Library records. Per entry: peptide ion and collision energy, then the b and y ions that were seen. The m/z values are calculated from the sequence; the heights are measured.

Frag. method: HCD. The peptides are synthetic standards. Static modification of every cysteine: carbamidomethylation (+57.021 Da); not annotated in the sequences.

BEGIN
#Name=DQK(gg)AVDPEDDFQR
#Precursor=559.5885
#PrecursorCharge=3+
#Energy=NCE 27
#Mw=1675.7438
mz | int (%) | assignment
---: | ---: | ---:
453.701 | 100 | y_7^2+
680.300 | 62 | y_5
906.395 | 51 | y_7
717.336 | 27 | y_11^2+
771.363 | 26 | b_6
809.342 | 24 | y_6
565.273 | 19 | y_4
244.093 | 16 | b_2
486.231 | 16 | b_3
511.215 | 16 | y_8^2+
656.336 | 15 | b_5
1021.422 | 14 | y_8
450.246 | 13 | y_3
557.268 | 13 | b_4
175.119 | 6 | y_1
386.185 | 6 | b_6^2+
303.178 | 4 | y_2
279.138 | 2 | b_4^2+
END

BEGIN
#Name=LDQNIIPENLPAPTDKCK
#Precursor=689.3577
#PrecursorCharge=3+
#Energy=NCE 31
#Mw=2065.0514
mz | int (%) | assignment
---: | ---: | ---:
916.456 | 100 | y_8
685.343 | 88 | y_12^2+
748.366 | 45 | y_6
741.885 | 42 | y_13^2+
471.220 | 25 | b_4
584.304 | 23 | b_5
1369.678 | 19 | y_12
374.687 | 16 | y_6^2+
458.731 | 16 | y_8^2+
697.388 | 13 | b_6
357.177 | 12 | b_3
819.403 | 11 | y_7
229.118 | 9 | b_2
435.238 | 9 | y_3
307.143 | 7 | y_2
550.265 | 6 | y_4
798.427 | 6 | y_14^2+
1143.583 | 6 | y_10
855.448 | 5 | y_15^2+
1029.540 | 5 | y_9
1037.526 | 4 | b_9
636.816 | 2 | y_11^2+
919.477 | 2 | y_16^2+
976.991 | 2 | y_17^2+
1150.610 | 2 | b_10
147.113 | 1 | y_1
END

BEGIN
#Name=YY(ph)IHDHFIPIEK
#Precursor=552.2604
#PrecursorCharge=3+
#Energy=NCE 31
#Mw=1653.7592
mz | int (%) | assignment
---: | ---: | ---:
486.292 | 100 | y_4
528.702 | 52 | b_7^2+
147.113 | 48 | y_1
407.100 | 40 | b_2
746.355 | 40 | y_11^2+
455.168 | 39 | b_6^2+
585.244 | 36 | b_8^2+
1169.482 | 36 | b_8
624.840 | 33 | y_10^2+
276.155 | 31 | y_2
772.270 | 25 | b_5
568.298 | 24 | y_9^2+
909.329 | 22 | b_6
1056.397 | 20 | b_7
599.376 | 18 | y_5
442.255 | 17 | y_7^2+
633.771 | 13 | b_9^2+
520.184 | 10 | b_3
998.531 | 9 | y_8
499.769 | 6 | y_8^2+
389.239 | 5 | y_3
657.243 | 5 | b_4
329.125 | 4 | b_4^2+
243.650 | 3 | y_4^2+
END

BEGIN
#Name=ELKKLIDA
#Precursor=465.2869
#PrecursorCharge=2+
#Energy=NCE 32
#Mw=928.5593
mz | int (%) | assignment
---: | ---: | ---:
205.082 | 100 | y_2
420.763 | 59 | b_7^2+
687.440 | 49 | y_6
559.345 | 29 | y_5
400.766 | 19 | y_7^2+
612.408 | 15 | b_5
725.492 | 10 | b_6
243.134 | 9 | b_2
499.324 | 6 | b_4
318.166 | 4 | y_3
840.519 | 4 | b_7
END

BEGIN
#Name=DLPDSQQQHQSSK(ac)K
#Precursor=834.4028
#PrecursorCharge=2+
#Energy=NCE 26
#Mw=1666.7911
mz | int (%) | assignment
---: | ---: | ---:
720.347 | 100 | y_12^2+
776.889 | 18 | y_13^2+
614.307 | 15 | y_10^2+
491.282 | 5 | y_4
756.400 | 5 | y_6
1012.517 | 5 | y_8
1439.687 | 4 | y_12
317.218 | 3 | y_2
619.341 | 3 | y_5
884.458 | 3 | y_7
1049.465 | 3 | b_9
1177.523 | 3 | b_10
1227.608 | 3 | y_10
147.113 | 2 | y_1
229.118 | 2 | b_2
404.250 | 2 | y_3
1140.576 | 2 | y_9
1342.635 | 2 | y_11
656.289 | 1 | b_6
671.821 | 1 | y_11^2+
912.406 | 1 | b_8
1264.555 | 1 | b_11
END

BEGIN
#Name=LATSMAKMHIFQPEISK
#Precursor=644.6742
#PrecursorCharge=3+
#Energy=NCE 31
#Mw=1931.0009
mz | int (%) | assignment
---: | ---: | ---:
185.128 | 100 | b_2
573.324 | 97 | y_5
874.447 | 66 | y_15^2+
848.451 | 60 | y_7
234.145 | 44 | y_2
823.923 | 35 | y_14^2+
147.113 | 30 | y_1
714.887 | 30 | y_12^2+
780.407 | 28 | y_13^2+
347.229 | 25 | y_3
909.966 | 25 | y_16^2+
961.535 | 22 | y_8
486.244 | 19 | b_9^2+
1098.594 | 18 | y_9
286.176 | 16 | b_3
1229.635 | 15 | y_10
701.383 | 14 | y_6
971.480 | 12 | b_9
679.368 | 11 | y_11^2+
615.321 | 10 | y_10^2+
542.786 | 9 | b_10^2+
1231.633 | 8 | b_11
549.801 | 4 | y_9^2+
616.320 | 4 | b_11^2+
834.421 | 4 | b_8
793.397 | 3 | b_14^2+
1357.730 | 3 | y_11
END

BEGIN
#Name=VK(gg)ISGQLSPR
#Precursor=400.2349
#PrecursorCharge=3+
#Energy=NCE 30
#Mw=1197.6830
mz | int (%) | assignment
---: | ---: | ---:
359.204 | 100 | y_3
472.288 | 86 | y_4
272.172 | 48 | y_2
727.410 | 27 | b_6
175.119 | 24 | y_1
455.298 | 16 | b_3
599.351 | 15 | b_5
342.214 | 13 | b_2
542.330 | 9 | b_4
600.346 | 8 | y_5
744.400 | 8 | y_7
657.368 | 6 | y_6
329.188 | 5 | y_6^2+
180.106 | 4 | y_3^2+
857.484 | 3 | y_8
136.589 | 2 | y_2^2+
236.648 | 2 | y_4^2+
429.246 | 2 | y_8^2+
271.668 | 1 | b_4^2+
300.179 | 1 | b_5^2+
364.208 | 1 | b_6^2+
END

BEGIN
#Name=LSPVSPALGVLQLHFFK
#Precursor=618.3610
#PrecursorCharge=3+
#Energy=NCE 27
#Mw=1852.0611
mz | int (%) | assignment
---: | ---: | ---:
728.919 | 100 | y_13^2+
826.980 | 62 | y_15^2+
685.403 | 50 | y_12^2+
201.123 | 29 | b_2
778.453 | 17 | y_14^2+
819.451 | 15 | y_6
1088.625 | 15 | y_9
932.535 | 13 | y_7
578.309 | 12 | y_4
441.250 | 10 | y_3
466.771 | 10 | y_7^2+
691.393 | 10 | y_5
294.181 | 8 | y_2
870.496 | 8 | y_16^2+
544.816 | 6 | y_9^2+
1369.799 | 6 | y_12
147.113 | 4 | y_1
581.329 | 4 | b_6
601.358 | 4 | y_10^2+
636.877 | 4 | y_11^2+
1031.604 | 4 | y_8
1201.709 | 4 | y_10
1456.831 | 2 | y_13
END

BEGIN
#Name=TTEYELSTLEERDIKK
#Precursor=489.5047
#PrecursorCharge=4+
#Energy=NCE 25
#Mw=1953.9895
mz | int (%) | assignment
---: | ---: | ---:
609.838 | 100 | y_10^2+
566.322 | 46 | y_9^2+
515.798 | 27 | y_8^2+
624.251 | 25 | b_5
666.380 | 21 | y_11^2+
459.256 | 14 | y_7^2+
203.103 | 11 | b_2
495.209 | 10 | b_4
406.894 | 9 | y_10^3+
147.113 | 8 | y_1
332.145 | 6 | b_3
377.884 | 5 | y_9^3+
388.292 | 5 | y_3
737.335 | 5 | b_6
394.735 | 3 | y_6^2+
730.901 | 3 | y_12^2+
444.589 | 2 | y_11^3+
275.208 | 1 | y_2
344.201 | 1 | y_8^3+
END